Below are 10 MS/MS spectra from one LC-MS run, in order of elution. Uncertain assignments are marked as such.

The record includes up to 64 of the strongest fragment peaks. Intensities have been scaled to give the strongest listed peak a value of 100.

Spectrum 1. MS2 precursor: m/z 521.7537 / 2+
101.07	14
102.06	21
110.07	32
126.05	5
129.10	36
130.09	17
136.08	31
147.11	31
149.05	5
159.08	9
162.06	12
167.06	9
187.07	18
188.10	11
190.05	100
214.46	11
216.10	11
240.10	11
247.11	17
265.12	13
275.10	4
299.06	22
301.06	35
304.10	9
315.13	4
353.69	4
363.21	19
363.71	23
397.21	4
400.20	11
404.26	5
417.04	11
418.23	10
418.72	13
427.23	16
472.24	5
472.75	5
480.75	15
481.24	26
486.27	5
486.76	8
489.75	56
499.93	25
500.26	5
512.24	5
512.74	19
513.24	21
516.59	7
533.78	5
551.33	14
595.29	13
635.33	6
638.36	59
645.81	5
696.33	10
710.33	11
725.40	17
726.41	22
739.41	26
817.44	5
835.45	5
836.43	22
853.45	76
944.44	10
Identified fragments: y1-H2O = 129.10; y1-NH3 = 130.09; y1 = 147.11; a1 = 162.06; internal NT-CO = 188.10; b1 = 190.05; internal NT = 216.10; b2-CH4SO = 240.10; b2 = 304.10; y3 = 404.26; y7-H2O 2+ = 418.23; y7-NH3 2+ = 418.72; y7 2+ = 427.23; p-CH4SO 2+ = 489.75; p-H2O 2+ = 512.74; p-NH3 2+ = 513.24; y4 = 551.33; y5 = 638.36; y6 = 739.41; y7-H2O = 835.45; y7-NH3 = 836.43; y7 = 853.45
Best match: (+42.01)-M(+15.99)NTSFTRK (firm, 99%)
Calculated mass: 1041.4913 Da
Taxon: Mus musculus

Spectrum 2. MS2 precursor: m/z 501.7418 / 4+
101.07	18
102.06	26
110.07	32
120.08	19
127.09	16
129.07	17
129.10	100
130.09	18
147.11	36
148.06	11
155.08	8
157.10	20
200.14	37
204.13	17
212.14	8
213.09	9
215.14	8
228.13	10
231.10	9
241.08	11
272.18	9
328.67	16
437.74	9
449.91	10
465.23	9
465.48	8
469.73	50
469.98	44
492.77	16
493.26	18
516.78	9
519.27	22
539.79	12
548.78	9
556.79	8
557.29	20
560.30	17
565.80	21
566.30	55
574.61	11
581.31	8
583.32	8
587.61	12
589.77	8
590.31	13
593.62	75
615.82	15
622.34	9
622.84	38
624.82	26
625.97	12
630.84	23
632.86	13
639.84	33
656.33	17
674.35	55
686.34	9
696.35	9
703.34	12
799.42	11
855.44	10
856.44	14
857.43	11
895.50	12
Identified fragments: a2 = 101.07; immonium H = 110.07; immonium F = 120.08; b2 = 129.07; y5 2+ = 328.67; y8-H2O 2+ = 465.23; y19 4+ = 469.73; y19 4+ iso1 = 469.98; y4 = 519.27; y17 3+ = 574.61; y11 2+ = 589.77; y18 3+ = 593.62; y19 3+ = 625.97; y5 = 656.33
Best match: AGPGGTRSAAGSSSGFHSWAR (good, 90%)
Calculated mass: 2002.9358 Da
Taxon: Mus musculus

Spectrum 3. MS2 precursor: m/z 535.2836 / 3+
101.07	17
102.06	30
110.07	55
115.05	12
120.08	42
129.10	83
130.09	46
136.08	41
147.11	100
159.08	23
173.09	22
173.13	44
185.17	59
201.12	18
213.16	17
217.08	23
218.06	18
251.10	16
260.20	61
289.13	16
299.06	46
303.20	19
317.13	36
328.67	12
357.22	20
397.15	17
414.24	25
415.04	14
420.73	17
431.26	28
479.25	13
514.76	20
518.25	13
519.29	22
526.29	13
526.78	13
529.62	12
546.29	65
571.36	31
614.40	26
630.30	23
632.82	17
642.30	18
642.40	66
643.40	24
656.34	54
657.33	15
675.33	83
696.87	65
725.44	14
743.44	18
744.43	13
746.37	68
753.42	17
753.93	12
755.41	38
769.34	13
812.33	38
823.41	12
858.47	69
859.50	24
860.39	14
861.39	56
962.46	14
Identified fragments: immonium Q = 101.07; immonium E = 102.06; y1-H2O = 129.10; y1-NH3 = 130.09; y1 = 147.11; internal TA = 173.09; a2 = 173.13; b2 = 201.12; internal TD = 217.08; y3 = 303.20; b3 = 357.22; y4-NH3 = 414.24; b8-H2O 2+ = 420.73; y4 = 431.26; y5 = 546.29; b5 = 571.36; a6 = 614.40; b6 = 642.40; y6-H2O = 657.33; y6 = 675.33; b7-H2O = 725.44; b7 = 743.44; y7 = 746.37; b8 = 858.47; y8 = 861.39; y9 = 962.46
Best match: SIRITATDAEDQGVK (firm, 99%)
Calculated mass: 1602.8213 Da
Taxon: Mus musculus

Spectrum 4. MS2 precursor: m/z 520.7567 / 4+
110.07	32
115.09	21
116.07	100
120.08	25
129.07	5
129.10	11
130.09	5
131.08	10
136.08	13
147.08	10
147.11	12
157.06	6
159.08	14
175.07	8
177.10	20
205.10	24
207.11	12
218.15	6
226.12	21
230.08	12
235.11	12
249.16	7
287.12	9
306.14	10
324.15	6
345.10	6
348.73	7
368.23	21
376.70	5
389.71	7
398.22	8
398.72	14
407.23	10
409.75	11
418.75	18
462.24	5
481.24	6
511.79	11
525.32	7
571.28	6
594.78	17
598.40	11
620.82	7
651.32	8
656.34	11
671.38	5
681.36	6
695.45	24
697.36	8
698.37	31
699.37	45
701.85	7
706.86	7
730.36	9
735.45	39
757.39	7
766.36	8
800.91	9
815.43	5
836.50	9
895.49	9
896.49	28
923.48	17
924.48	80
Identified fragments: immonium H = 110.07; immonium F = 120.08; y1-H2O = 129.10; y1-NH3 = 130.09; immonium Y = 136.08; a2 = 147.08; y1 = 147.11; b2-H2O = 157.06; b2 = 175.07; y5-NH3 2+ = 324.15; y9 2+ = 571.28; y10 2+ = 620.82; y11 2+ = 656.34; y12 2+ = 706.86; y13 2+ = 757.39; y14 2+ = 800.91
Best match: SSASFSTTAVSARYGHWHK (good, 90%)
Calculated mass: 2078.9922 Da
Taxon: Mus musculus
Probably co-isolated: GFTPLHVAAK [z=2] - b2 = 205.10; y2 = 218.15; b3 = 306.14; y5 = 525.32; y7 = 735.45; y8 = 836.50

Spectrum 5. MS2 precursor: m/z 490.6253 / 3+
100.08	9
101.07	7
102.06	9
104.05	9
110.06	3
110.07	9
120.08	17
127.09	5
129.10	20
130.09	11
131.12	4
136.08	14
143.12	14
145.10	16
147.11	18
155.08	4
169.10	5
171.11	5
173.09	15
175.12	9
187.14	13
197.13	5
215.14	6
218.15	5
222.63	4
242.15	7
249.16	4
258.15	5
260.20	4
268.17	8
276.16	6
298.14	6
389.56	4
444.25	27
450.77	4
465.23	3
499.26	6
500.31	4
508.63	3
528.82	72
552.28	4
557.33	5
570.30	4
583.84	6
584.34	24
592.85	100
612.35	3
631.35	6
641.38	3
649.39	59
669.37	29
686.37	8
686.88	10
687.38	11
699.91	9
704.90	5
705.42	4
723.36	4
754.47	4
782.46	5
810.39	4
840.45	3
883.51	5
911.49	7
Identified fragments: immonium Q = 101.07; a2 = 145.10; b2-H2O = 155.08; b2 = 173.09; y1 = 175.12; internal TI-CO = 187.14; internal TI-H2O = 197.13; internal TI = 215.14; internal IQ = 242.15; b3-H2O = 268.17; y8 2+ = 450.77; y10 2+ = 528.82; y11-H2O 2+ = 583.84; y11-NH3 2+ = 584.34; y11 2+ = 592.85; y6 = 631.35; y12 2+ = 649.39; y13 2+ = 699.91; y8-NH3 = 883.51
Best match: ATIQGVLRAGSQLR (firm, 99%)
Calculated mass: 1468.8474 Da
Taxon: Mus musculus

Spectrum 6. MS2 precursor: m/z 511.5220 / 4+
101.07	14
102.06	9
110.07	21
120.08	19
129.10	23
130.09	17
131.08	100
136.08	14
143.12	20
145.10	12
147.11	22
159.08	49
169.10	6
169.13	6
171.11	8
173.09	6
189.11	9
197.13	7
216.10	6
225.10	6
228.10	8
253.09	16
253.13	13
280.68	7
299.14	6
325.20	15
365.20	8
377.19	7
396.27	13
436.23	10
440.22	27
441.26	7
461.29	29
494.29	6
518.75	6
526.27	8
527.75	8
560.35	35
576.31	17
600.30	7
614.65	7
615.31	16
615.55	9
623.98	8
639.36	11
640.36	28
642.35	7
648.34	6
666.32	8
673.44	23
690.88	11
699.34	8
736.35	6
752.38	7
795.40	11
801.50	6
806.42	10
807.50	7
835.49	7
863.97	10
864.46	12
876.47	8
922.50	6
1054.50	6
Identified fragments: immonium Q = 101.07; immonium H = 110.07; immonium F = 120.08; y1-H2O = 129.10; y1-NH3 = 130.09; a2 = 131.08; y1 = 147.11; b2 = 159.08; internal AP = 169.10; internal SQ = 216.10; b3-H2O = 228.10; y5 2+ = 280.68; b4-H2O = 299.14; y4 = 461.29; y5 = 560.35; y16 3+ = 576.31; y6 = 673.44; y7 = 801.50; b9 = 806.42; y16 2+ = 863.97; y16 2+ iso1 = 864.46
Best match: SASAPAAHLFDSSQLVSARK (good, 90%)
Calculated mass: 2042.0545 Da
Taxon: Mus musculus

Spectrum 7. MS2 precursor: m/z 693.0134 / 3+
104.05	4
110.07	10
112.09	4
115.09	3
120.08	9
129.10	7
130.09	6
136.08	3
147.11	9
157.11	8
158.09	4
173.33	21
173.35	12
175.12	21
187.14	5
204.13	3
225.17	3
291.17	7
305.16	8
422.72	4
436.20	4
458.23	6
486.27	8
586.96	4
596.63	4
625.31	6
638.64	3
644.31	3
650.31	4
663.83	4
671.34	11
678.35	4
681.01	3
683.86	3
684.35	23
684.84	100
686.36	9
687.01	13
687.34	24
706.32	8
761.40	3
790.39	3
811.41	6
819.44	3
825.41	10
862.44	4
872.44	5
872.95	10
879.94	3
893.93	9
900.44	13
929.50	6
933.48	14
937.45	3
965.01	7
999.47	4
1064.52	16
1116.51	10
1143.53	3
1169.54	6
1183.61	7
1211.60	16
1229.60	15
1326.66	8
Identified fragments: immonium H = 110.07; immonium R-NH3 = 112.09; immonium F = 120.08; y1-H2O = 129.10; y1-NH3 = 130.09; y1 = 147.11; b3 2+ = 158.09; y2 = 204.13; y3 = 291.17; y6-H2O 2+ = 305.16; y7 = 684.35; y13 2+ = 686.36; p-H2O 3+ = 687.01; p-NH3 3+ = 687.34; b6 = 706.32; b15 2+ = 825.41; b16 2+ = 893.93; b17 2+ = 937.45
Best match: GRTFEDIARAFEGQAHSGK (good, 90%)
Calculated mass: 2076.0137 Da
Taxon: Mus musculus
Probably co-isolated: RISEQFTAMFR [z=2] - y1 = 175.12; b4 = 486.27; b6 = 761.40; b7 = 862.44; y7 = 900.44; b8 = 933.48; b9 = 1064.52; y9 = 1116.51; y10 = 1229.60

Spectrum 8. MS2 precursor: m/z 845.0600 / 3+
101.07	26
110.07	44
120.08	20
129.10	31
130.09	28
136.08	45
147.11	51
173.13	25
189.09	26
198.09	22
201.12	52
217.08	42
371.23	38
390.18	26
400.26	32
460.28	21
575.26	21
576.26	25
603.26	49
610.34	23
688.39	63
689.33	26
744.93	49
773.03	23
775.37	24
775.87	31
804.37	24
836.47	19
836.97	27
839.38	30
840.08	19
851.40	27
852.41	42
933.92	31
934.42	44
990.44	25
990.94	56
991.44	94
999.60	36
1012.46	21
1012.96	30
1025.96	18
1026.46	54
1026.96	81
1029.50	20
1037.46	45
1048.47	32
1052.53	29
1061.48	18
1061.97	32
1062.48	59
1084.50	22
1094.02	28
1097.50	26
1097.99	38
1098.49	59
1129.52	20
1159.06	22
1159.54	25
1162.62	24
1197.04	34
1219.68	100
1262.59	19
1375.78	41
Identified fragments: immonium Q = 101.07; immonium H = 110.07; immonium F = 120.08; y1-H2O = 129.10; y1-NH3 = 130.09; y1 = 147.11; a2 = 189.09; b2 = 217.08; y4 = 460.28; y6 = 688.39; y19 3+ = 773.03; p-NH3 3+ = 839.38; b17 2+ = 1037.46; b19 2+ = 1129.52; y19 2+ = 1159.06
Best match: SEMESLQRQFDQDHNLDLAEK (good, 90%)
Calculated mass: 2532.1551 Da
Taxon: Mus musculus

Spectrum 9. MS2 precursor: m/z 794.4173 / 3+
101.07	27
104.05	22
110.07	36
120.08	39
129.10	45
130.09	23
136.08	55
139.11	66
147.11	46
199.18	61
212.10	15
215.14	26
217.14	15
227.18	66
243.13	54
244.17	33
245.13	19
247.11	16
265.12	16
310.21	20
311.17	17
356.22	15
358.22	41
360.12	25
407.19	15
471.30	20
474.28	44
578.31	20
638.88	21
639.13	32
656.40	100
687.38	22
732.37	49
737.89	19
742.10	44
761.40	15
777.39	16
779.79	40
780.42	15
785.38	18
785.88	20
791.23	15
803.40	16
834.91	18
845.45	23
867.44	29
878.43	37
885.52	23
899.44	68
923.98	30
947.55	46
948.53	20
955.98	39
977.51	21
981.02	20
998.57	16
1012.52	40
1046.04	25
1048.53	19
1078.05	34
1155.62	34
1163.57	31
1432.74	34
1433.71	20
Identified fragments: immonium Q = 101.07; immonium M = 104.05; y1-H2O = 129.10; y1-NH3 = 130.09; immonium Y = 136.08; y1 = 147.11; a2 = 199.18; b2 = 227.18; internal LIE = 356.22; b3 = 358.22; b4 = 471.30; y7 2+ = 474.28; y12 2+ = 761.40; y13 2+ = 834.91; y14-CH4SO 2+ = 867.44; y14 2+ = 899.44; y15-CH4SO 2+ = 923.98; y7 = 947.55; y15 2+ = 955.98; y16 2+ = 1012.52; y17-CH4SO 2+ = 1046.04; y17 2+ = 1078.05
Best match: LLMLIEM(+15.99)SLQMDPEYRVRK (fair, 80%) or LLMLIEMSLQM(+15.99)DPEYRVRK (speculative, 5%)
Taxon: Mus musculus

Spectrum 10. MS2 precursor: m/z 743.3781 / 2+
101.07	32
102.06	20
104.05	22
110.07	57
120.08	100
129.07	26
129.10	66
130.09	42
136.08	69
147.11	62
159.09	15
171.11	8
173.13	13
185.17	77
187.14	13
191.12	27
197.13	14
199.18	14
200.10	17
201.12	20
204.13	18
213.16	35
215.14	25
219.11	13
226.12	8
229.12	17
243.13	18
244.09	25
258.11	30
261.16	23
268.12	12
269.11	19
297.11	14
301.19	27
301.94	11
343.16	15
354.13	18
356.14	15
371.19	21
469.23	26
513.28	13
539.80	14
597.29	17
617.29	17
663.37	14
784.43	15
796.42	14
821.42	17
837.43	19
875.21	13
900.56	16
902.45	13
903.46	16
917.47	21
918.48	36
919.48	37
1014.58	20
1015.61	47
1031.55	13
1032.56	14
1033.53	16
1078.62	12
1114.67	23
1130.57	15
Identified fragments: a1 = 101.07; immonium E = 102.06; y1-H2O = 129.10; y1-NH3 = 130.09; y1 = 147.11; y7 = 902.45
Best match: QQLVDQEQELQK (tentative, 50%) or IGQPGDPGFPGMKGK (speculative, 10%)

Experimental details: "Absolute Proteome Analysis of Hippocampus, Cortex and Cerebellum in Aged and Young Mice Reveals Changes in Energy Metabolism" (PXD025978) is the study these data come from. The material is from Mus musculus. Recorded for this sample: strain: C57BL/10J; extract: SDS lysate, MED FASP LysC and trypsin digest. Protease: trypsin. The fragmentation method was HCD, and the measurements were made on Q Exactive HF.